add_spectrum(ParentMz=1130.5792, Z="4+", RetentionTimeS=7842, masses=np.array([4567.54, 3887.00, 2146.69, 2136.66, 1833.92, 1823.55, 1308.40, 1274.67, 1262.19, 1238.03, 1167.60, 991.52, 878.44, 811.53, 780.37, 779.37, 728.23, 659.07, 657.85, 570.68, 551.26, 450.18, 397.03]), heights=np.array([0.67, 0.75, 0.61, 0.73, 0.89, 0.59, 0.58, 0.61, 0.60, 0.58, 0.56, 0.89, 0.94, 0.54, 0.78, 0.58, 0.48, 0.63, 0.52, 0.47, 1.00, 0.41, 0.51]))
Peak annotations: no ion series assigned
Call: unassigned

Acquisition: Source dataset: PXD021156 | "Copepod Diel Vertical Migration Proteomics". Material from Pleuromamma xiphias was analysed. Sample details: material: whole body (single copepod); setting: open ocean, subtropical Atlantic, plankton tow. Digestion was done with trypsin. Spectra were acquired by HCD fragmentation; the instrument was Q Exactive.